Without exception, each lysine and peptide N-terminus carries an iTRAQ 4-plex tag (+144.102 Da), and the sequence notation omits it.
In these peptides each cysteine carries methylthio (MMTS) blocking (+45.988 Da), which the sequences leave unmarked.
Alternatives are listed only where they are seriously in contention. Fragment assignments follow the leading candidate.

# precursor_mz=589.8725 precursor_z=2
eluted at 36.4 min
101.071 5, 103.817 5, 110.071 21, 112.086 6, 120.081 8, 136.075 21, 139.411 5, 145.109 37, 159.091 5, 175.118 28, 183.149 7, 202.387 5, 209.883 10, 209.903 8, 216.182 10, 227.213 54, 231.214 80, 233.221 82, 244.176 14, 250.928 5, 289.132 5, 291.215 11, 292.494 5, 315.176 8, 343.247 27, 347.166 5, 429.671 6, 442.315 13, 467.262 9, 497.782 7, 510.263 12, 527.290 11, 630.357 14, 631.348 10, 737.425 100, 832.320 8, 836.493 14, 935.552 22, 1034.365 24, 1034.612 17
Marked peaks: y1 at 175.118, y5 at 527.290, y7 at 737.425, y8 at 836.493, y9 at 935.552, b1 at 244.176, b2 at 343.247, b3 at 442.315, y3-H2O at 315.176, y5-NH3 at 510.263, a1 at 216.182, immonium R-NH3 at 112.086, intact tag at 145.109
First choice: VVVPLPPASR
Estimated confidence: 99%
Formula: C52[13C]3H95N14[15N]O13
Precursor mass error: -0.0 ppm
Matched intensity: 41%
Stretches of unproven order: P4-L5, P6-S9

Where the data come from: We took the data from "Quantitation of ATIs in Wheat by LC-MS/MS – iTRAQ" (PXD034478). The study's record names Triticum aestivum and Triticum turgidum subsp. durum. Experimental condition: material: wholemeal flour (grain); extract: total extractable protein (50% 1-propanol, Tris-HCl, DTT), tryptic peptides; itraq mix: control cultivar (114, 116) and ATI-silenced line (115, 117). The protein sample was treated with trypsin for digestion. Recorded on Q Exactive HF.